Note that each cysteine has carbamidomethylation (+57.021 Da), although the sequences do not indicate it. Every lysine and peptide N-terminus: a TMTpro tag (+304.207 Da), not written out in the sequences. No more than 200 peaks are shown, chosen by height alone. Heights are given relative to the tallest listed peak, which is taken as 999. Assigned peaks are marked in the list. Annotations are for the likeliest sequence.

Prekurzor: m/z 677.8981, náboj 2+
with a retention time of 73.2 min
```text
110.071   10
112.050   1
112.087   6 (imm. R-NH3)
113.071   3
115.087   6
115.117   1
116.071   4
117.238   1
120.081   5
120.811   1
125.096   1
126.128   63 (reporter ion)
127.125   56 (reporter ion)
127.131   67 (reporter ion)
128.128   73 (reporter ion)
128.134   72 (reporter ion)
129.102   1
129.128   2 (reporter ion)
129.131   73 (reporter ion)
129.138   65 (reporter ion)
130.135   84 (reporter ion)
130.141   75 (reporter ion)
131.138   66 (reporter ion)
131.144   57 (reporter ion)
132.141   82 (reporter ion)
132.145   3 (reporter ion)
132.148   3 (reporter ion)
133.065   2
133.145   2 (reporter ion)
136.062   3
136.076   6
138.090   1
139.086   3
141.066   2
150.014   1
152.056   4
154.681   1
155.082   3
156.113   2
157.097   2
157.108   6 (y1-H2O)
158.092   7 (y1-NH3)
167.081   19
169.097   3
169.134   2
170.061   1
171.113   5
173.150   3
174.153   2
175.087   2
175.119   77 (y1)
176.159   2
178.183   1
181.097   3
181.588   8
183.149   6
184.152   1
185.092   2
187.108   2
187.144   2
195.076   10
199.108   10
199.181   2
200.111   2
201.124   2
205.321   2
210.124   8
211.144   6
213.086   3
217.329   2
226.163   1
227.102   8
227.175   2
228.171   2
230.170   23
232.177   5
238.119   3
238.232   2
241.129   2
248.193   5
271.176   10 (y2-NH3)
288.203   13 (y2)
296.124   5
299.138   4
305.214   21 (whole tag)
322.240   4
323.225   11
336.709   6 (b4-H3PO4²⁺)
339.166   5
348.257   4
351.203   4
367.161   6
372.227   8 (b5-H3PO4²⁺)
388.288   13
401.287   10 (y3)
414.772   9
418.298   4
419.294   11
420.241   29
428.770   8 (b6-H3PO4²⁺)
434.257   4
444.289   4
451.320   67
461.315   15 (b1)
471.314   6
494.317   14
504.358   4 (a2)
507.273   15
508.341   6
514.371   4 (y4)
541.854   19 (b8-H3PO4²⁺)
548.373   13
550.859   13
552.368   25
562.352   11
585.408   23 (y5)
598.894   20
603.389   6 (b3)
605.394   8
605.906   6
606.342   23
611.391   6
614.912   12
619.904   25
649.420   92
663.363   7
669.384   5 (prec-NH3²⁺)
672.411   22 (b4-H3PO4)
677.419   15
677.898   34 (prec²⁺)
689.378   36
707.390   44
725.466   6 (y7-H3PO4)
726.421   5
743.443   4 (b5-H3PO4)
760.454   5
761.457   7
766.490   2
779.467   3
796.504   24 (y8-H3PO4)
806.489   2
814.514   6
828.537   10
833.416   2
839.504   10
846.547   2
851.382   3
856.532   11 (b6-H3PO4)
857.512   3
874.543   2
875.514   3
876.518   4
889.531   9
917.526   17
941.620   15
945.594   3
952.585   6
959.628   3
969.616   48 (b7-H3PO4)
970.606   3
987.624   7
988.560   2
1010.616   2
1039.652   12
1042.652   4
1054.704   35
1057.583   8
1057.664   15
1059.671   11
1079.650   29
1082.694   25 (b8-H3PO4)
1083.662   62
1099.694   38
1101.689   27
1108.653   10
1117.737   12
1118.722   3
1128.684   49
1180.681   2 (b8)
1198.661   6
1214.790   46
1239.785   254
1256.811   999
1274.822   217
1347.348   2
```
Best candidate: RAAS[+79.9663]ALLLR
Confidence in the match: 90%
Mods: phosphorylation on S4
Molecular formula: C50[13C]7H105N16[15N]2O17P
Theoretical neutral mass: 1353.7818 Da
Mass error: -0.1 ppm
Share of listed intensity explained: 31%
Bonds covered: 7 of 8
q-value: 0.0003
Source protein: Iron-sulfur cluster assembly enzyme ISCU (Iscu, Q9D7P6)

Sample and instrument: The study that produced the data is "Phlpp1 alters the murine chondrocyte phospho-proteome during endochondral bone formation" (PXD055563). Taxonomy: Mus musculus. Sample conditions: material: chondrocytes; extract: phosphopeptide enriched (Fe-NTA); fraction: 04. Enzymatic digestion was performed using trypsin. Instrument: Orbitrap Fusion Lumos.